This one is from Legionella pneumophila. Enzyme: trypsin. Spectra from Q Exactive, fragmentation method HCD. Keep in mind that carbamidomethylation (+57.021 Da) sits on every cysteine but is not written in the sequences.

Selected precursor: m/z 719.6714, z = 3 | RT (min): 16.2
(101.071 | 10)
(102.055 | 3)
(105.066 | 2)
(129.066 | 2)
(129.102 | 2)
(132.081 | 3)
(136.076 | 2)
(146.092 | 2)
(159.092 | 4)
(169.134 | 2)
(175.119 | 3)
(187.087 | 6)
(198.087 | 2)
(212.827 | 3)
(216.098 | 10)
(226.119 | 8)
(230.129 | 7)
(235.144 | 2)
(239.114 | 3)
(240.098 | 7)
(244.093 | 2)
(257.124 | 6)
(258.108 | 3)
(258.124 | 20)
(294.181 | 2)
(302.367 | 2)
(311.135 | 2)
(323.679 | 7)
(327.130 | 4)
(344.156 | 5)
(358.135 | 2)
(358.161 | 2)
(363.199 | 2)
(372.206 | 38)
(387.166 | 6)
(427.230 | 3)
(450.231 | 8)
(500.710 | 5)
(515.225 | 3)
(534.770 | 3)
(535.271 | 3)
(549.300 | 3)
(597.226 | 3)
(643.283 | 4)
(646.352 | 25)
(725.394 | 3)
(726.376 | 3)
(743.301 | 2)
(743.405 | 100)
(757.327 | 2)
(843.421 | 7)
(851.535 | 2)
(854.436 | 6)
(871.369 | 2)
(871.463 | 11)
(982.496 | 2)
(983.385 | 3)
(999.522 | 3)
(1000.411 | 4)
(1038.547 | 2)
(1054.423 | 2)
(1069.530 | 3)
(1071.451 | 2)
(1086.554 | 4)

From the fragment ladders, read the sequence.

The precursor ion at m/z 719.6714 carries charge 3+, so its neutral mass is 2155.992 Da.

y series, reading in from the C-terminus, initial value water plus a proton (19.018):
y1 175.119: +156.101 = R
y3 363.199: +188.080 = a gap consistent with G + M, or S + T
y4 450.231: +87.032 = S
y5 549.300: +99.069 = V
y6 646.352: +97.052 = P
y7 743.405: +97.053 = P
y8 871.463: +128.058 = Q
y9 999.522: +128.059 = Q
y10 1086.554: +87.032 = S
Delta (MH+ - last y): 1070.45 = a gap, left open

b ladder as read from the N-terminus, with a proton (1.007) as the base:
b2 258.124: +257.117 = a gap consistent with A + W, or E + Q
b3 387.166: +129.042 = E
b4 515.225: +128.059 = Q
b5 643.283: +128.058 = Q
b6 757.327: +114.044 = N
b7 871.369: +114.042 = N
b8 1000.411: +129.042 = E
b9 1071.451: +71.040 = A

Together the steps give (257.117 Da)EQQNNEASQQPPVS(188.080 Da)R, with each open stretch written as its mass.

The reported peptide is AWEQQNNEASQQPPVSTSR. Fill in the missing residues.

AW weighs 257.116, for the gap of 257.117.
TS weighs 188.080, for the gap of 188.080.
Total: 2155.988 Da calculated, 2155.992 Da from the precursor.

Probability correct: 0.99
Annotation: [(743.41, "y7"), (372.21, "y7²⁺"), (646.35, "y6"), (258.12, "b2"), (871.46, "y8"), (101.07, "imm(Q)"), (216.10, "int SQ"), (226.12, "int QP"), (450.23, "y4"), (230.13, "a2"), (323.68, "y6²⁺"), (240.10, "int EQ-H2O"), (257.12, "int QQ"), (387.17, "b3"), (854.44, "y8-NH3"), (344.16, "int SQQ"), (1000.41, "b8"), (643.28, "b5"), (159.09, "imm(W)"), (1086.55, "y10"), (515.23, "b4"), (535.27, "y10-NH3²⁺"), (983.39, "b8-NH3"), (549.30, "y5"), (534.77, "y10-H2O²⁺"), (427.23, "y8-H2O²⁺"), (258.11, "int EQ"), (102.06, "imm(E)"), (725.39, "y7-H2O"), (726.38, "y7-NH3"), (175.12, "y1"), (999.52, "y9"), (1069.53, "y10-NH3"), (363.20, "y3"), (982.50, "y9-NH3"), (1054.42, "b9-NH3"), (1071.45, "b9"), (198.09, "int SQ-H2O"), (871.37, "b7"), (757.33, "b6"), (244.09, "int NE"), (358.14, "int NNE"), (294.18, "int PPV")]